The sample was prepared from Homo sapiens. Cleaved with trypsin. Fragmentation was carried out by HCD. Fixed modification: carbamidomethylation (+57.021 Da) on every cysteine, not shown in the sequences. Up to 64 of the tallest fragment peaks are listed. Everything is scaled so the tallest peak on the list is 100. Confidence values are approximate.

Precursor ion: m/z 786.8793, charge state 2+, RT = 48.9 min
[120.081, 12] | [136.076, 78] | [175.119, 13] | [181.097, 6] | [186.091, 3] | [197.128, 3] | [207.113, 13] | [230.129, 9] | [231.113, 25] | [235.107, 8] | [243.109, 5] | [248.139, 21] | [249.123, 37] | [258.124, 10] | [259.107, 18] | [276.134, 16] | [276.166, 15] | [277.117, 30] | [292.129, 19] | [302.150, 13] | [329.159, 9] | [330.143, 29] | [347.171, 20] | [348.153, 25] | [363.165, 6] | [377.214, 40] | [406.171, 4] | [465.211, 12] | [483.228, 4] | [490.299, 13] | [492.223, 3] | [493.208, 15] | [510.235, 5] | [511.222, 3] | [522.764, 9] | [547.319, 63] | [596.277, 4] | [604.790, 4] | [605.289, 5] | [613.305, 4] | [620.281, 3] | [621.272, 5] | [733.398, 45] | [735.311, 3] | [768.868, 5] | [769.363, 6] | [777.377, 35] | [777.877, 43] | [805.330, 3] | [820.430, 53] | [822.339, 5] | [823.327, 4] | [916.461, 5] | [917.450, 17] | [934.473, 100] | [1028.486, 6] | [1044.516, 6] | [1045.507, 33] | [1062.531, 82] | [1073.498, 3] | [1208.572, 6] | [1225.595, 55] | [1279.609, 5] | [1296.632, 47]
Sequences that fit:
- QFAYQNSWGLTTR at M+1 | 0.90
Calculated mass: 1570.7528 Da; Explained intensity: 83%; Bond coverage: 11 of 12; Protein's organism: Homo sapiens; Residues whose order the peaks leave open: Q1-F2
Ion assignments:
175.119  y(1) +R
276.166  y(2) +T
377.214  y(3) +T
490.299  y(4) +L
547.319  y(5) +G
733.398  y(6) +W
820.430  y(7) +S
934.473  y(8) +N
1062.531  y(9) +Q
1225.595  y(10) +Y
613.305  y(10)^2+
1296.632  y(11) +A
276.134  b(2) +QF
347.171  b(3) +A
510.235  b(4) +Y
916.461  y(8)-18
917.450  y(8)-17
1044.516  y(9)-18
1045.507  y(9)-17
522.764  y(9)-18^2+
1208.572  y(10)-17
604.790  y(10)-17^2+
1279.609  y(11)-17
258.124  b(2)-18
259.107  b(2)-17
329.159  b(3)-18
330.143  b(3)-17
492.223  b(4)-18
493.208  b(4)-17
620.281  b(5)-18
621.272  b(5)-17
735.311  b(6)-17
822.339  b(7)-17
248.139  a(2)
777.377  precursor-18^2+
777.877  precursor-17^2+
207.113  int AY-28
235.107  int AY
243.109  int QN
292.129  int YQ
363.165  int AYQ
406.171  int YQN
120.081  F immonium
136.076  Y immonium
605.289  y(10)-17^2+ iso1